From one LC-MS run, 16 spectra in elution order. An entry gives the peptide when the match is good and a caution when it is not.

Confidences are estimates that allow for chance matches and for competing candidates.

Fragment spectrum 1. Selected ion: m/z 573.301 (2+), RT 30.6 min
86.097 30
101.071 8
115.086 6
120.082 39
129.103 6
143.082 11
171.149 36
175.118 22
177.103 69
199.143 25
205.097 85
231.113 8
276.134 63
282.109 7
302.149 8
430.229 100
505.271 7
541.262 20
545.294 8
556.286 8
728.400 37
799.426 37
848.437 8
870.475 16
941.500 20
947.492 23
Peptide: GFAAAGIQPGEK
Posterior probability: 90%
Alternatives: nothing close
Formula: C51H80N14O16
Explained intensity: 77%
Backbone bonds with an ion: 5 of 11
Order not shown by the fragments: G1-F2, G6-Q8, P9-K12
Fragment annotation: 430.229 y4; 205.097 b2; 177.103 a2; 276.134 b3; 120.082 imm(F); 728.400 y7; 799.426 y8; 86.097 imm(L/I); 941.500 y10; 541.262 y5-NH3; 870.475 y9; 143.082 AA internal; 101.071 imm(Q); 115.086 AA-CO internal; 129.103 y1-H2O

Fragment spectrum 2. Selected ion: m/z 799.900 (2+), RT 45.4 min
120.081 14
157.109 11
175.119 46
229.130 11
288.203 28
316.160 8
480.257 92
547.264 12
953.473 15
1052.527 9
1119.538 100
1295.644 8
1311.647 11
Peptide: RFNEVTAVSDFSAR
Posterior probability: 90%
Alternatives: nothing close
Formula: C69H107N21O23
Explained intensity: 89%
Backbone bonds with an ion: 5 of 13
Order not shown by the fragments: R1-F2, N3-E4, T6-D10, F11-A13
Fragment annotation: 1119.538 b10; 480.257 y4; 175.119 y1; 953.473 y9; 120.081 imm(F); 547.264 b4; 157.109 y1-H2O; 229.130 y2-NH3; 1052.527 y10; 1295.644 y12; 316.160 y3-NH3

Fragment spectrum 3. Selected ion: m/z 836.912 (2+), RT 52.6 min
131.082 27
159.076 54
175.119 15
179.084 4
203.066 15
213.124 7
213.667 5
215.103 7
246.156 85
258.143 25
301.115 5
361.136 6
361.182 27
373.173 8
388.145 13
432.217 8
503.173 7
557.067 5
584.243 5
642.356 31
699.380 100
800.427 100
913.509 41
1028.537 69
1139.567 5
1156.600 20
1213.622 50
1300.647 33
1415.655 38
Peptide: SAVDSGQDLTGPLADAR
Posterior probability: 99%
Alternatives: nothing close
Formula: C68H113N21O28
Explained intensity: 91%
Backbone bonds with an ion: 14 of 16
Order not shown by the fragments: S1-A2, P12-L13
Fragment annotation: 699.380 y7; 800.427 y8; 246.156 y2; 1028.537 y10; 159.076 b2; 1213.622 y12; 913.509 y9; 1300.647 y13; 642.356 y6; 131.082 a2; 361.182 y3; 258.143 b3; 1156.600 y11; 175.119 y1; 203.066 DS internal; 388.145 DSGQ internal; 432.217 y4; 373.173 b4; 215.103 VD internal; 1139.567 y11-NH3; 301.115 GQD internal

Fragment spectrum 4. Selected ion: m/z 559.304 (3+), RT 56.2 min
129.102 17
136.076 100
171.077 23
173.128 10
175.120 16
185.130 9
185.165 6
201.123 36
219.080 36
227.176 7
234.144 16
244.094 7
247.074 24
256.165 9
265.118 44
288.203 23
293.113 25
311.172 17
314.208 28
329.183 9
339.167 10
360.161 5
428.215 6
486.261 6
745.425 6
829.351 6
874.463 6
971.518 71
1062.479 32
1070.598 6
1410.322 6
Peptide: YESLLVPEDVKVER
Posterior probability: 90%
Alternatives: nothing close
Formula: C75H122N18O25
Explained intensity: 58%
Backbone bonds with an ion: 6 of 13
Order not shown by the fragments: Y1-E2, S3-L5, D9-E13
Fragment annotation: 136.076 imm(Y); 971.518 y8; 265.118 a2; 201.123 SL internal; 314.208 SLL internal; 293.113 b2; 175.120 y1; 173.128 SL-CO internal; 227.176 LL internal; 745.425 y6; 1070.598 y9; 486.261 y8^2+; 874.463 y7

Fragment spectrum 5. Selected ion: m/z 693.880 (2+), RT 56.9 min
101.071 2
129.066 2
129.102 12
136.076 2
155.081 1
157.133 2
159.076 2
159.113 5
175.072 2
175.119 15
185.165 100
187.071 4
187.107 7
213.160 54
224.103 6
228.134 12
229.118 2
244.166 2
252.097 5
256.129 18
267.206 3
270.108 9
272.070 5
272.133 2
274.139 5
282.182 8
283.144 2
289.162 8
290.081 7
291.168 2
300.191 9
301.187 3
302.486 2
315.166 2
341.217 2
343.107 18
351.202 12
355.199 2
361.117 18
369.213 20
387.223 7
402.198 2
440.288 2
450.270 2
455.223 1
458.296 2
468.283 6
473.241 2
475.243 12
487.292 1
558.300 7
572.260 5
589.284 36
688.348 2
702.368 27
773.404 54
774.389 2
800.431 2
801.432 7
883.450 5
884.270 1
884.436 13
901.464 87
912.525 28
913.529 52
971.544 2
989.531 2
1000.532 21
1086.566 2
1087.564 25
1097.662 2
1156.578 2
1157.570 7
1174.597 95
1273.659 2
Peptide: LVSSVQAINWNR
Posterior probability: 99%
Alternatives: nothing close
Formula: C61H99N19O18
Explained intensity: 73%
Backbone bonds with an ion: 11 of 11
Order not shown by the fragments: none
Fragment annotation: 185.165 a2; 1174.597 y10; 901.464 y7; 213.160 b2; 773.404 y6; 589.284 y4; 702.368 y5; 1087.564 y9; 1000.532 y8; 369.213 b4-H2O; 256.129 VSS-H2O internal; 175.119 y1; 884.436 y7-NH3; 475.243 y3; 228.134 VQ internal; 300.191 b3; 282.182 b3-H2O; 289.162 y2; 1157.570 y10-NH3; 387.223 b4; 187.107 VS internal; 468.283 b5-H2O; 572.260 y4-NH3; 274.139 VSS internal; 159.113 VS-CO internal; 1156.578 y10-H2O; 402.198 SSVQ internal; 315.166 SVQ internal; 272.133 y2-NH3; 175.072 SS internal; 1273.659 y11; 101.071 imm(Q)

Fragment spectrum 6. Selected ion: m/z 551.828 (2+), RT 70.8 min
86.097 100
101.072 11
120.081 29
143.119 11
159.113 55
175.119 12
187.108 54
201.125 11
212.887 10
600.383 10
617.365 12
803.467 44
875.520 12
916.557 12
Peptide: SVISVIELSR
Posterior probability: 80%
Alternatives: SVLSVIELSR (10%)
The I/L forms fit the peaks equally well.
Fragment annotation for the first candidate: 86.097 imm(L/I); 159.113 a2; 187.108 b2; 803.467 y7; 916.557 y8; 617.365 y5; 175.119 y1; 201.125 IS internal

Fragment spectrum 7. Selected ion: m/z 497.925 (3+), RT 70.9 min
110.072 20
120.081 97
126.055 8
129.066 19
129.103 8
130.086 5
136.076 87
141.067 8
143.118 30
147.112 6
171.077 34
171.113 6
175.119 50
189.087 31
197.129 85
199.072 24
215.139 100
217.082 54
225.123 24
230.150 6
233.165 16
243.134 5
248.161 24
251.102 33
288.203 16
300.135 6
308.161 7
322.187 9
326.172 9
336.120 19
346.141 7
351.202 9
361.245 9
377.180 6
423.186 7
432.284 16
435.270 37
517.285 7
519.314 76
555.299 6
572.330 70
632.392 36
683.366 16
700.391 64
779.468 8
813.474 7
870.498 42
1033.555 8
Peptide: ELTDYGIQHFLR
Posterior probability: 99%
Alternatives: nothing close
Formula: C68H102N18O20
Explained intensity: 65%
Backbone bonds with an ion: 9 of 11
Order not shown by the fragments: E1-L2, T3-D4
Fragment annotation: 215.139 a2; 120.081 imm(F); 136.076 imm(Y); 572.330 y4; 700.391 y5; 217.082 TD internal; 175.119 y1; 870.498 y7; 435.270 y3; 189.087 TD-CO internal; 143.118 GI-CO internal; 225.123 b2-H2O; 199.072 TD-H2O internal; 110.072 imm(H); 336.120 DYG internal; 288.203 y2; 683.366 y5-NH3; 326.172 b3-H2O; 1033.555 y8; 813.474 y6; 517.285 y8^2+; 171.113 GI internal; 555.299 y4-NH3; 243.134 b2

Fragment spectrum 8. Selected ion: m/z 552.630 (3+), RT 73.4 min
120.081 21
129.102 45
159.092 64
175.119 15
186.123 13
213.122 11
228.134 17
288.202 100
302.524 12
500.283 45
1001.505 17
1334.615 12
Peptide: AGVEIGKDISWPDLR
Posterior probability: 90%
Alternatives: nothing close
Formula: C74H118N20O23
Explained intensity: 73%
Backbone bonds with an ion: 5 of 14
Order not shown by the fragments: A1-V3, E4-K7, D8-W11, P12-D13
Fragment annotation: 288.202 y2; 159.092 imm(W); 500.283 y4; 228.134 b3; 1001.505 y8; 175.119 y1; 186.123 GK internal

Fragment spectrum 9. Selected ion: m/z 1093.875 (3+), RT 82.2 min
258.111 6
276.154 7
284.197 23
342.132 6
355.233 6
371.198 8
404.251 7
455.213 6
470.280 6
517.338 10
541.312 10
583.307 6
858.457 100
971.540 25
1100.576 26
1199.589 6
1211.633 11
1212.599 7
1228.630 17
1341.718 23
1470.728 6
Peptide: ALVWAGDSKGDVTMGASYEIQEIPEDLKEK
Posterior probability: 75%
Alternatives: ALVWAGDAKGDVTM(ox)GASYEIQEIPEDLKEK (10%)
The fragments do not clearly separate these candidates.
Fragment annotation for the first candidate: 858.457 y7; 1100.576 y9; 971.540 y8; 1341.718 y11; 284.197 b3; 1228.630 y10; 1211.633 y10-NH3; 517.338 y4; 541.312 b5; 276.154 y2; 404.251 y3; 455.213 IPED internal; 470.280 b4; 1470.728 b15-H2O; 342.132 PED internal; 583.307 PEDLK internal; 1199.589 b12

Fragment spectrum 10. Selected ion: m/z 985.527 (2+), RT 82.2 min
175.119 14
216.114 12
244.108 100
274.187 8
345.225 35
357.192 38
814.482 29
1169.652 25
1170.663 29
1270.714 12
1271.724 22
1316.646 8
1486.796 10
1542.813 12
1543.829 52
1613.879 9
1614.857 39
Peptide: GWIAGGGTTGQGLGLEAVAVR
Posterior probability: 90%
Alternatives: nothing close
Formula: C86H140N26O27
Explained intensity: 71%
Backbone bonds with an ion: 9 of 20
Order not shown by the fragments: G1-W2, G5-T8, G10-L13, G14-V18
Fragment annotation: 244.108 b2; 357.192 b3; 345.225 y3; 1170.663 y12 13C; 814.482 y8; 1169.652 y12; 175.119 y1; 1542.813 y17; 216.114 a2; 1270.714 y13; 1613.879 y18; 274.187 y2

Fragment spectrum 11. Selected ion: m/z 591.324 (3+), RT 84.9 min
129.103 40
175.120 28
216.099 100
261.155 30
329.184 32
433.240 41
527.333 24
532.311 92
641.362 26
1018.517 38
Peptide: TNILQAIGSGADVVTANK
Posterior probability: 90%
Alternatives: nothing close
Formula: C75H130N22O27
Explained intensity: 88%
Backbone bonds with an ion: 7 of 17
Order not shown by the fragments: T1-N2, L4-A6, G8-V13, T15-A16, N17-K18
Fragment annotation: 216.099 b2; 532.311 y5; 433.240 y4; 129.103 y1-H2O; 1018.517 y11; 329.184 b3; 261.155 y2; 641.362 b6

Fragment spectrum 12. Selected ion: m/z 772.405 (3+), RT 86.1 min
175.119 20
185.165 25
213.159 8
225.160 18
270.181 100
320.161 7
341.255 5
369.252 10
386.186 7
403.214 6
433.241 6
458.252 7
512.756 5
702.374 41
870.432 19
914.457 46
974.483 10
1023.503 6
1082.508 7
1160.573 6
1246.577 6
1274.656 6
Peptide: GVIVYPEGTLTRDPDLWPMR
Posterior probability: 90%
Alternatives: nothing close
Formula: C105H163N27O30S
Explained intensity: 74%
Backbone bonds with an ion: 6 of 19
Order not shown by the fragments: G1-I3, Y5-D13, P14-D15, L16-W17, P18-M19
Fragment annotation: 270.181 b3; 914.457 y7; 702.374 y5; 185.165 VI-CO internal; 175.119 y1; 369.252 b4; 213.159 VI internal; 386.186 y3-NH3; 403.214 y3; 1023.503 y17^2+; 341.255 a4

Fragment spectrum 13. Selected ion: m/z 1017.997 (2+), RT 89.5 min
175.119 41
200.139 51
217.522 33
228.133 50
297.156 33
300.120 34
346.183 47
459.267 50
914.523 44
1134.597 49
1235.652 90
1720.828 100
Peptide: QVSPSDADTGYGLWVLGNR
Posterior probability: 90%
Alternatives: nothing close
Formula: C89H135N25O30
Explained intensity: 95%
Backbone bonds with an ion: 8 of 18
Order not shown by the fragments: Q1-V2, P4-D8, G10-Y11, G12-V15, G17-N18
Fragment annotation: 1720.828 y16; 1235.652 y11; 200.139 a2; 228.133 b2; 459.267 y4; 1134.597 y10; 346.183 y3; 914.523 y8; 175.119 y1; 300.120 PSD internal; 297.156 b3-H2O

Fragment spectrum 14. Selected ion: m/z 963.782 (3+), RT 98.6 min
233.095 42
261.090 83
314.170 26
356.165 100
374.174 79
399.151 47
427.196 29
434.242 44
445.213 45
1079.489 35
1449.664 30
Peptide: EMLALAGQPDADVEAALDDGRAMDTWK
Posterior probability: 60%
Alternatives: nothing close
Fragment annotation: 356.165 b3-H2O; 261.090 b2; 374.174 b3; 399.151 PDAD internal; 445.213 b4; 434.242 y3; 233.095 a2; 1079.489 y9; 1449.664 y13; 427.196 b4-H2O

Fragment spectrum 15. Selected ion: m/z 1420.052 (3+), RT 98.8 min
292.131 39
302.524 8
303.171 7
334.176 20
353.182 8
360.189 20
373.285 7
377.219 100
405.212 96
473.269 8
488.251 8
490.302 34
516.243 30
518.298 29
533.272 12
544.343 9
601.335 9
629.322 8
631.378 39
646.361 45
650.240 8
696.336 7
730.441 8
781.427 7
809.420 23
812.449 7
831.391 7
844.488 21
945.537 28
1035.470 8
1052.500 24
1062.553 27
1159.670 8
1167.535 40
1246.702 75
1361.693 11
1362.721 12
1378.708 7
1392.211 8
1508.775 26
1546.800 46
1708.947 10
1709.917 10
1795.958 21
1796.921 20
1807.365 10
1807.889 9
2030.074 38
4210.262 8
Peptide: LAGYLQYNEDPIVSSDIVHNPHSSIFDSTLTNVSGNLIK
Posterior probability: 90%
Alternatives: nothing close
Formula: C189H293N49O63
Explained intensity: 71%
Backbone bonds with an ion: 17 of 38
Order not shown by the fragments: L1-Y4, N8-E9, P11-N20, P21-H22, S23-I25, F26-D27, T29-L30, G35-N36, L37-K39
Fragment annotation: 377.219 a4; 405.212 b4; 1246.702 y12; 646.361 b6; 1167.535 b10; 292.131 QY internal; 631.378 y6; 2030.074 y19; 490.302 a5; 518.298 b5; 945.537 y9; 1508.775 y14; 1052.500 b9; 809.420 b7; 1795.958 y17; 844.488 y8; 334.176 GYL internal; 544.343 y5; 473.269 y9^2+; 629.322 b6-NH3; 1035.470 b9-NH3; 1159.670 y11; 730.441 y7; 373.285 y3; 781.427 a7

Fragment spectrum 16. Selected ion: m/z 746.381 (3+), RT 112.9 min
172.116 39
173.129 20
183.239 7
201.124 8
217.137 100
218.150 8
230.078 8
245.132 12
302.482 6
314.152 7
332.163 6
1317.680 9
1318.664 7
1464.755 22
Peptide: MLSLDNVFSIDELREWAAK
Posterior probability: 90%
Alternatives: nothing close
Formula: C100H157N25O31S
Explained intensity: 69%
Backbone bonds with an ion: 5 of 18
Order not shown by the fragments: M1-L2, L4-V7, S9-A17, A18-K19
Fragment annotation: 217.137 a2; 1464.755 y12; 245.132 b2; 1317.680 y11; 201.124 y2-NH3; 230.078 DN internal; 218.150 y2; 314.152 b3-H2O; 332.163 b3

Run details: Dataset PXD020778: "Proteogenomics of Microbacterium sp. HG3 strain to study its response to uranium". Sample from Microbacterium sp. The sample: strain: HG3. The peptides result from digestion with trypsin. Acquisition was done on Q Exactive HF.